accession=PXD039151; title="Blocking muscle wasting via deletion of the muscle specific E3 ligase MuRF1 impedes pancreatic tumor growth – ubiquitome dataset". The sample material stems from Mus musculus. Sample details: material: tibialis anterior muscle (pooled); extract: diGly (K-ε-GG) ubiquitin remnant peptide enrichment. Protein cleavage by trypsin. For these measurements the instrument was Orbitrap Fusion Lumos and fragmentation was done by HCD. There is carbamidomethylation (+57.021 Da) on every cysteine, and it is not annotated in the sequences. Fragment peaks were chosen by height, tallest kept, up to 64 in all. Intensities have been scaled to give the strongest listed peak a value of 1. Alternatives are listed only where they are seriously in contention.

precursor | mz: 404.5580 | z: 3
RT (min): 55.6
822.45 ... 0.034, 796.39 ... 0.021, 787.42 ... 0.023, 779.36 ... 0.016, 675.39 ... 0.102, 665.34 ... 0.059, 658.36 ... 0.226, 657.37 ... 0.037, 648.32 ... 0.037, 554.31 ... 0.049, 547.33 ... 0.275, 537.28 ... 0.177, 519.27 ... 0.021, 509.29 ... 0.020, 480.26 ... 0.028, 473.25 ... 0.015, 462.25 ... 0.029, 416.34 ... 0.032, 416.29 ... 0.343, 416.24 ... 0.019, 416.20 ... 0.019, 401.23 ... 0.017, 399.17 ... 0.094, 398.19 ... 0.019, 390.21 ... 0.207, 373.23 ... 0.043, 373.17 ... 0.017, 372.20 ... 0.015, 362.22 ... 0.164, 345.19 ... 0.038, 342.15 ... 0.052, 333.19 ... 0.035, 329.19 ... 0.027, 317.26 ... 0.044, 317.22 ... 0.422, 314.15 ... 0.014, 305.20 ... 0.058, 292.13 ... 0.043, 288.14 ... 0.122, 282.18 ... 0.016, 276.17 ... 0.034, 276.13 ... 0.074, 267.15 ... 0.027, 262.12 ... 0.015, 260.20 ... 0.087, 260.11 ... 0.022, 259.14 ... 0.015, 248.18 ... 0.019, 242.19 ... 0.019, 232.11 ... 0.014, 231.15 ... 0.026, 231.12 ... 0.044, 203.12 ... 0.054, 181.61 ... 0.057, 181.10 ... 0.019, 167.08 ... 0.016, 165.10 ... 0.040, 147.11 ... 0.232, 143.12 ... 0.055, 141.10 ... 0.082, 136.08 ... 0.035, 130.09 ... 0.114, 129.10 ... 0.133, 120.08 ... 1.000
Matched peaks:
y1: 147.11
y2: 260.20
y3: 317.22
y4: 416.29
y5: 547.33
y6: 675.39
y7: 822.45
b2: 390.21
b3: 537.28
b4: 665.34
b5: 796.39
y1-H2O: 129.10
y1-NH3: 130.09
y2-H2O: 242.19
y6-NH3: 658.36
b2-H2O: 372.20
b3-H2O: 519.27
b4-NH3: 648.32
b5-NH3: 779.36
a2: 362.22
a3: 509.29
MV-CO internal: 203.12
MV internal: 231.12
QM internal: 260.11
FQ internal: 276.13
MVG internal: 288.14
MVGL internal: 401.23
Imm-F: 120.08
Candidate: K[+114.0429]FFQMVGLK [0.99]
Mods: a diglycine remnant of ubiquitin on K1 | Elemental formula: C57H90N14O13S | Monoisotopic mass: 1210.6532 Da | Cleavages seen: 7 of 8 | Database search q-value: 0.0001 | Source protein: Parvalbumin alpha (Pvalb, P32848) | Protein positions: 29-37 | Order not fixed by the main ion series: K1-F2